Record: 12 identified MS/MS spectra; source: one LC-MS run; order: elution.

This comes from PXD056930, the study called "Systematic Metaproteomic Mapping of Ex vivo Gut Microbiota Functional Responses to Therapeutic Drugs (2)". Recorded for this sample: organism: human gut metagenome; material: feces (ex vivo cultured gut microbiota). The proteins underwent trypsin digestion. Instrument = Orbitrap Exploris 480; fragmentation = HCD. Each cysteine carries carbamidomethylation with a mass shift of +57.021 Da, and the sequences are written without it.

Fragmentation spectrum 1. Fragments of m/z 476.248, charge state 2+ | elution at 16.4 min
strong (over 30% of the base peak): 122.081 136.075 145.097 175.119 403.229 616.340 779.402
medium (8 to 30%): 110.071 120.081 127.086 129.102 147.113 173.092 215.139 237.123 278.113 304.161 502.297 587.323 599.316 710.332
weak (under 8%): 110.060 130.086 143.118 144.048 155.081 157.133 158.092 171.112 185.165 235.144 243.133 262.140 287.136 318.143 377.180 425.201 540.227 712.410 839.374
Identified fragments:
| m/z | ion |
|---|---|
| 136.075 | imm(Y) |
| 145.097 | a2 |
| 155.081 | b2-H2O |
| 158.092 | y1-NH3 |
| 173.092 | b2 |
| 175.119 | y1 |
| 278.113 | int(YN) |
| 287.136 | y2-NH3 |
| 304.161 | y2 |
| 318.143 | b3-H2O |
| 377.180 | int(YNV) |
| 403.229 | y3 |
| 502.297 | y4 |
| 599.316 | y5-NH3 |
| 616.340 | y5 |
| 779.402 | y6 |
Match: ATYNVVER [0.99]
Order not shown by the fragments: A1-T2

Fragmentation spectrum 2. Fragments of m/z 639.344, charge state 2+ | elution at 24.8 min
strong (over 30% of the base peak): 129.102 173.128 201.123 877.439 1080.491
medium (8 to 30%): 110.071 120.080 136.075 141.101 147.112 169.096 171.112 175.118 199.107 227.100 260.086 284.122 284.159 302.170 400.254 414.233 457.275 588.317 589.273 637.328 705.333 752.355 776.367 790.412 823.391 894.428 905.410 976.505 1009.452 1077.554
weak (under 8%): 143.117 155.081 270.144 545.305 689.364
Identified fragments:
| m/z | ion |
|---|---|
| 129.102 | y1-H2O |
| 147.112 | y1 |
| 155.081 | int(GP) |
| 173.128 | a2 |
| 201.123 | b2 |
| 284.159 | b3-H2O |
| 302.170 | b3 |
| 400.254 | y4 |
| 457.275 | y5 |
| 588.317 | y6 |
| 689.364 | y7 |
| 790.412 | y8 |
| 877.439 | y9 |
| 976.505 | y10 |
| 1077.554 | y11 |
Match: SITVSTTMGPGVK [0.99]
Order not shown by the fragments: S1-I2, P10-V12
Probable co-eluting peptide: TPADAADELYGR, 2+, precursor 639.80. Ions: y1 175.118, b2 199.107, b3 270.144, y5 637.328, y6 752.355, y7 823.391, y8 894.428, y9 1009.452, y10 1080.491

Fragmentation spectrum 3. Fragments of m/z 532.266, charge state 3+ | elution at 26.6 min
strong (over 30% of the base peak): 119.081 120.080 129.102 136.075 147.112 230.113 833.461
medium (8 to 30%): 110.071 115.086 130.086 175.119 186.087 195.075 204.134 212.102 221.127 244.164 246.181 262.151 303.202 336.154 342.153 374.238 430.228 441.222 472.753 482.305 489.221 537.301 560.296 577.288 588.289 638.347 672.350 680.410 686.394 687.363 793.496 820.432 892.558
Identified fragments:
| m/z | ion |
|---|---|
| 110.071 | imm(H) |
| 120.080 | imm(F) |
| 129.102 | y1-H2O |
| 130.086 | y1-NH3 |
| 136.075 | imm(Y) |
| 147.112 | y1 |
| 204.134 | y2 |
| 212.102 | int(AGT-H2O) |
| 230.113 | int(AGT) |
| 303.202 | y3 |
| 336.154 | int(TYA) |
| 374.238 | y4 |
| 537.301 | y5 |
| 638.347 | y6 |
Match: EGHGVAGTTFTYAVGK [0.90]
Order not shown by the fragments: E1-F10

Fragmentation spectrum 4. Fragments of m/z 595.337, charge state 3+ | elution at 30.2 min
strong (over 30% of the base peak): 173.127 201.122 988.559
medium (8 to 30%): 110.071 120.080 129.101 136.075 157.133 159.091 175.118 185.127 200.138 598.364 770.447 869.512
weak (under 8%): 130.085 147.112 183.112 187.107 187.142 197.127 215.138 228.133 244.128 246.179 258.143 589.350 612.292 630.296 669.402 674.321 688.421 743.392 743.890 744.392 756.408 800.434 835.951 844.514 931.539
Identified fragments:
| m/z | ion |
|---|---|
| 157.133 | a2 |
| 175.118 | y1 |
| 185.127 | b2 |
| 598.364 | y5 |
| 669.402 | y6 |
| 743.890 | y14++ |
| 744.392 | y14++ M+1 |
| 770.447 | y7 |
| 800.434 | y15++ |
| 835.951 | y16++ |
| 869.512 | y8 |
Match: IALSTADDKVTAPVNIR [0.99]
Order not shown by the fragments: S4-K9, P13-I16

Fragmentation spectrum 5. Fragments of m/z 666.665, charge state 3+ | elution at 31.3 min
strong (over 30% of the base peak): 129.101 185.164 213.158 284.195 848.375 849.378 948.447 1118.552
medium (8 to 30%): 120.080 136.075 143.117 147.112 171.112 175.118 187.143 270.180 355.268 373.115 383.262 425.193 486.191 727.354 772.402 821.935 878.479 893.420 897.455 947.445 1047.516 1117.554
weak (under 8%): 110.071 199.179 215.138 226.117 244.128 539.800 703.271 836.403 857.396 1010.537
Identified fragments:
| m/z | ion |
|---|---|
| 129.101 | y1-H2O |
| 147.112 | y1 |
| 175.118 | b3-H2O++ |
| 727.354 | b6 |
| 857.396 | y8 |
| 897.455 | b8 |
| 1010.537 | b9 |
Match: IRPNMDVAIMNGPEDTPK [0.90]
Order not shown by the fragments: I1-D6, V7-A8, N11-P17
Probable co-eluting peptide: LVAVVPCDITDK, 2+, precursor 665.36. Ions: b2 213.158, b3 284.195, b4 383.262, y7 848.375, y8 947.445, y10 1117.554

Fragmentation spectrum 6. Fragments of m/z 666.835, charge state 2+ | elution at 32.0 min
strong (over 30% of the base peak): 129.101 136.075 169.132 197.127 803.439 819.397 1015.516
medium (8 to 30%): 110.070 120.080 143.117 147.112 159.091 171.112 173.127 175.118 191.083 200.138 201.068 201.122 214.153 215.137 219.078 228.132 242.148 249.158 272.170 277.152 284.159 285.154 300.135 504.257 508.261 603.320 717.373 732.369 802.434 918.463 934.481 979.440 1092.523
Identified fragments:
| m/z | ion |
|---|---|
| 175.118 | y1 |
| 191.083 | a2 |
| 201.068 | b2-H2O |
| 219.078 | b2 |
| 272.170 | y2 |
| 284.159 | int(SVP) |
| 300.135 | b3-H2O |
| 504.257 | y4 |
| 508.261 | y9++ |
| 603.320 | y5 |
| 732.369 | y6 |
| 819.397 | y7 |
| 918.463 | y8 |
| 1015.516 | y9 |
Match: MSVPVSEVMTPR [0.99]
Order not shown by the fragments: M1-S2, M9-T10

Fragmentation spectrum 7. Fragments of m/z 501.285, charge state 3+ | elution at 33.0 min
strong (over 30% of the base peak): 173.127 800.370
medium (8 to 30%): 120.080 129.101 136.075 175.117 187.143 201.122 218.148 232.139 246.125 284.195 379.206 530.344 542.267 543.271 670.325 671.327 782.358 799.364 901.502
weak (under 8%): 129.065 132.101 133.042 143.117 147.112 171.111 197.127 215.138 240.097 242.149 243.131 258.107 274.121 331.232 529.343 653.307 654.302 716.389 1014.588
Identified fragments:
| m/z | ion |
|---|---|
| 133.042 | imm(C(cam)) |
| 175.117 | y1 |
| 187.143 | a2 |
| 197.127 | b2-H2O |
| 215.138 | b2 |
| 716.389 | y6 |
| 901.502 | y8 |
| 1014.588 | y9 |
Match: TLCLIGKEEVLAR [0.90]
Order not shown by the fragments: T1-L2, C3-L4, G6-K7, E8-A12

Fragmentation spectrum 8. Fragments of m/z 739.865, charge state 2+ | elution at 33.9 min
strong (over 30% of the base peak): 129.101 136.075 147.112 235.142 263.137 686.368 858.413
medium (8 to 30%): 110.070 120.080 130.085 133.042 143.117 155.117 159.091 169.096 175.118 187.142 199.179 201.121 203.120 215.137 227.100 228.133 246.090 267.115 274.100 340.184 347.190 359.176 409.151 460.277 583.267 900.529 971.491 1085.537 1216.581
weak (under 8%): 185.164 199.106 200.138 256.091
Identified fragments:
| m/z | ion |
|---|---|
| 129.101 | y1-H2O |
| 130.085 | y1-NH3 |
| 136.075 | imm(Y) |
| 147.112 | y1 |
| 199.106 | int(PE-CO) |
| 200.138 | int(NL-CO) |
| 227.100 | int(PE) |
| 228.133 | int(NL) |
| 235.142 | a2 |
| 246.090 | int(MN) |
| 263.137 | b2 |
| 340.184 | int(PEL) |
| 347.190 | y3 |
| 409.151 | int(YMN) |
| 460.277 | y4 |
| 686.368 | y6 |
| 858.413 | y8 |
| 971.491 | y9 |
| 1085.537 | y10 |
| 1216.581 | y11 |
Match: VYMNLGDPELAEK [0.99]
Order not shown by the fragments: V1-Y2, G6-D7, P8-E9, A11-E12

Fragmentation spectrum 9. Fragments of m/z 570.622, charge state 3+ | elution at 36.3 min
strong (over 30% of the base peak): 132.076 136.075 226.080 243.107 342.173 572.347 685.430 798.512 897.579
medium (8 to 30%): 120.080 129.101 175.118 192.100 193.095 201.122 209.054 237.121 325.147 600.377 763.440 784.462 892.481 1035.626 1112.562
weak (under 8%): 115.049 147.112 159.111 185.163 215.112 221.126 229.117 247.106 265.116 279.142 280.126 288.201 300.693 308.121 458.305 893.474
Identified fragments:
| m/z | ion |
|---|---|
| 120.080 | imm(F) |
| 136.075 | imm(Y) |
| 175.118 | y1 |
| 237.121 | a2 |
| 247.106 | b2-H2O |
| 265.116 | b2 |
| 300.693 | y5++ |
| 600.377 | y5 |
| 763.440 | y6 |
| 892.481 | y7 |
| 1112.562 | y9 |
Match: YTFSVGYEYPLSKR [0.90]
Order not shown by the fragments: Y1-T2, F3-V5, G6-Y7, P10-K13
Probable co-eluting peptide: NQVLINAVLR, 2+, precursor 570.35. Ions: b2 243.107, y2 288.201, b3 342.173, y4 458.305, y5 572.347, y6 685.430, y7 798.512, y8 897.579

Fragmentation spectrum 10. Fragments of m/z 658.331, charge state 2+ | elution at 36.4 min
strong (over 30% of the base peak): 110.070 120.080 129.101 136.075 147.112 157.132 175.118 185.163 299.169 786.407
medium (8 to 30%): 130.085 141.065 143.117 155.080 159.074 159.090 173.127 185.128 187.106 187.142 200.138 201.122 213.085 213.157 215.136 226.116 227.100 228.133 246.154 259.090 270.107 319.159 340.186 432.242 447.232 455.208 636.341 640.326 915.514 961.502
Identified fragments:
| m/z | ion |
|---|---|
| 129.101 | y1-H2O |
| 130.085 | y1-NH3 |
| 141.065 | b2-H2O |
| 147.112 | y1 |
| 159.074 | b2 |
| 159.090 | imm(W) |
| 187.106 | y2-NH3 |
| 270.107 | b3-H2O |
| 340.186 | int(EIP) |
| 447.232 | y4 |
| 786.407 | y7 |
Match: GTEEIPLEWGGK [0.90]
Order not shown by the fragments: G1-T2, E3-I5, P6-E8, W9-G11

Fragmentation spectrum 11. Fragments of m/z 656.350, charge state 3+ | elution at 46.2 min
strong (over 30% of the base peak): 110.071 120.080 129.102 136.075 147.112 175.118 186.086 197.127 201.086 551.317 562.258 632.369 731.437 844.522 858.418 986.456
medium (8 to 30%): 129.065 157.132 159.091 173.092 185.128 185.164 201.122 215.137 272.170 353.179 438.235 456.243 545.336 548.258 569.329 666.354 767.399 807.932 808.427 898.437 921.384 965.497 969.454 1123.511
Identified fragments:
| m/z | ion |
|---|---|
| 110.071 | imm(H) |
| 120.080 | imm(F) |
| 129.065 | int(GA) |
| 175.118 | y1 |
| 186.086 | int(QG) |
| 197.127 | a2 |
| 201.122 | int(VT) |
| 353.179 | b3 |
| 545.336 | y5 |
| 562.258 | b10++ |
| 632.369 | y6 |
| 731.437 | y7 |
| 807.932 | y15++ |
| 808.427 | y15++ M+1 |
| 844.522 | y8 |
| 986.456 | b9 |
| 1123.511 | b10 |
Match: (pyro)-QLQGADKFDHLVSGIVTR [0.90]
Order not shown by the fragments: Q1-Q3, G4-D9, G14-T17

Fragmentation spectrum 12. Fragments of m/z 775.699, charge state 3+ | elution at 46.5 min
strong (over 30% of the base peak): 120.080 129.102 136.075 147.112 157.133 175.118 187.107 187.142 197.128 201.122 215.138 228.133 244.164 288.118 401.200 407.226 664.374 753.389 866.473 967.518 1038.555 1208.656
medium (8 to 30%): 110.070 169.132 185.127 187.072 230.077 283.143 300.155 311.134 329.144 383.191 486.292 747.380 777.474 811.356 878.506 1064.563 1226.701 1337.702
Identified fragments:
| m/z | ion |
|---|---|
| 120.080 | imm(F) |
| 175.118 | y1 |
| 230.077 | b2 |
| 288.118 | int(DAT) |
| 300.155 | int(ADI) |
| 311.134 | b3-H2O |
| 329.144 | b3 |
| 401.200 | int(IDAT) |
| 664.374 | y6 |
| 878.506 | y8 |
| 1064.563 | y10 |
Match: NDVTSADGDSADIDATIFTIGAR [0.90]
Order not shown by the fragments: N1-D2, T4-I13, D14-A15, T16-I17, F18-A22